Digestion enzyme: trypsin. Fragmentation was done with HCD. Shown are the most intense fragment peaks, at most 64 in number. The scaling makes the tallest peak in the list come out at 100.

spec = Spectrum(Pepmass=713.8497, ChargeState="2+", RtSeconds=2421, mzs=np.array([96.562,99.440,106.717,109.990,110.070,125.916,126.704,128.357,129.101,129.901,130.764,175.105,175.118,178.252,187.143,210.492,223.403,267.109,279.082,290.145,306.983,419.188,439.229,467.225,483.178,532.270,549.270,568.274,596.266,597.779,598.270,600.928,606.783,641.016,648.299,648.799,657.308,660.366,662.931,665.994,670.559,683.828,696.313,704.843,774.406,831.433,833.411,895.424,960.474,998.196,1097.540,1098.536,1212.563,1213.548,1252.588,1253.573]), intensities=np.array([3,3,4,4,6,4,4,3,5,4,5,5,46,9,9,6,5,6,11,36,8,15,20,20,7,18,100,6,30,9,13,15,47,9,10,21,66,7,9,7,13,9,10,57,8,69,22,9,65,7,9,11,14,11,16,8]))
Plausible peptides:
1. ITDHEGNKIEDR (prob. 99%)
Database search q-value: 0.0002
Ion assignments: 110.070 = H immonium, 175.118 = y1, 187.143 = a2, 267.109 = int HE, 290.145 = y2, 419.188 = y3, 439.229 = a4, 467.225 = b4, 532.270 = y4, 549.270 = y9 2+, 568.274 = a5, 596.266 = b5, 597.779 = y10-H2O 2+, 598.270 = y10-NH3 2+, 606.783 = y10 2+, 648.299 = y11-H2O 2+, 648.799 = y11-NH3 2+, 657.308 = y11 2+, 660.366 = y5, 704.843 = precursor-H2O 2+, 774.406 = y6, 831.433 = y7, 895.424 = b8, 960.474 = y8, 1097.540 = y9, 1098.536 = y9 isotope, 1212.563 = y10, 1252.588 = b11